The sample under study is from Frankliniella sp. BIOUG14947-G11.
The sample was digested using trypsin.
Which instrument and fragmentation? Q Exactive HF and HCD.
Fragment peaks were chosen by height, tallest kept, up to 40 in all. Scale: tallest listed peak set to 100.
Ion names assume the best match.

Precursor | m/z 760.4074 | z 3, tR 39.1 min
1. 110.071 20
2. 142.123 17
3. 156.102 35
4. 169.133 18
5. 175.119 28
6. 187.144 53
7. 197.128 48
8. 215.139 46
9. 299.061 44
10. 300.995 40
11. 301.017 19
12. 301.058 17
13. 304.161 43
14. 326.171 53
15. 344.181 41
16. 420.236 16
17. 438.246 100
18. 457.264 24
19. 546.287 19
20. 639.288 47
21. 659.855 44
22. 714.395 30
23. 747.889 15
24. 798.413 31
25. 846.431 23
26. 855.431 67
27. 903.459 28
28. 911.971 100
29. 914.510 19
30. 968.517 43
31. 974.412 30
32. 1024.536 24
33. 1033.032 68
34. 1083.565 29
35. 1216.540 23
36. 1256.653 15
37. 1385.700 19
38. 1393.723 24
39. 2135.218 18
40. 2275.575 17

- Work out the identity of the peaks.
  y4 = 438.246, y6 = 714.395, y7 = 914.510, y10 = 1256.653, y11 = 1393.723, y12^2 = 747.889, y13^2 = 798.413, y14^2 = 855.431, y15^2 = 911.971, y16^2 = 968.517, y17^2 = 1033.032, y18^2 = 1083.565, b2 = 215.139, b3 = 344.181, b4 = 457.264, y4-H2O = 420.236, y14-H2O^2 = 846.431, y15-NH3^2 = 903.459, y17-NH3^2 = 1024.536, b2-H2O = 197.128, b3-H2O = 326.171, a2 = 187.144, Imm-H = 110.071

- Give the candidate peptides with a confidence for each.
  LTEIINTTHENVK(lac)YLPGHK
Probability: 0.90
Competing matches: none

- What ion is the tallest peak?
  For m/z 911.971, the assignment is y15^2: the last 15 residues (INTTHENVKYLPGHK), charge 2+.